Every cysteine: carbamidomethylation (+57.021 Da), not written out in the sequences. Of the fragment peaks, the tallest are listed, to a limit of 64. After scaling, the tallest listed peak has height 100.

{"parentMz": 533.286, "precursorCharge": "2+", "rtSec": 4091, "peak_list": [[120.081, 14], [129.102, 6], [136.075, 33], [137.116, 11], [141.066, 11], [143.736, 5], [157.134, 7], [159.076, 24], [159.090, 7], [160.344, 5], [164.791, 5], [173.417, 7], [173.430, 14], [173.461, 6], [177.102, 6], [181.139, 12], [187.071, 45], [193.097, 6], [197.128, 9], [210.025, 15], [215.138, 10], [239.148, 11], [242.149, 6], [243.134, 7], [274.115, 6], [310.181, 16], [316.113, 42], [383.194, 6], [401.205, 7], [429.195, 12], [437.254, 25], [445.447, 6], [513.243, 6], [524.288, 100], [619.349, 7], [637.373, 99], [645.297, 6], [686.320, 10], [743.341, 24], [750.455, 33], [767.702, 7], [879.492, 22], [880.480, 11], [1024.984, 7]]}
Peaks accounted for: [(181.139, "y1+"), (437.254, "y4+"), (524.288, "y5+"), (637.373, "y6+"), (750.455, "y7+"), (879.492, "y8+"), (187.071, "b2+"), (316.113, "b3+"), (429.195, "b4+"), (310.181, "y6-H2O++"), (159.076, "a2+"), (401.205, "a4+"), (215.138, "int. EI-CO"), (243.134, "int. EI")]
Leading candidate: GEEILSGAQR[Label:13C(6)]
Confidence: almost certain
Modified residues: a heavy SILAC label on R10; Elemental formula: C37[13C]6H74N14O17; Theoretical neutral mass: 1064.5558 Da; Explained intensity: 62%; Backbone bonds with an ion: 6 of 9; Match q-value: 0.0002; Source protein: Aspartate--tRNA ligase, cytoplasmic (DARS1, P14868); Organism: Homo sapiens; Neutral mass: 1064.557 Da; Order not fixed by the main ion series: G1-E2, G7-Q9

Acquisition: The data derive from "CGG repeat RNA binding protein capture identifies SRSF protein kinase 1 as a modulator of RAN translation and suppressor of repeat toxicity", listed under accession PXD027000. The origin of the sample is Homo sapiens. Sample details: strain: HEK293T; material: cells; extract: FLAG pull-down of PP7-tagged RNA. Proteolysis was carried out with trypsin. The measurements used Orbitrap Fusion as the mass spectrometer and HCD for fragmentation.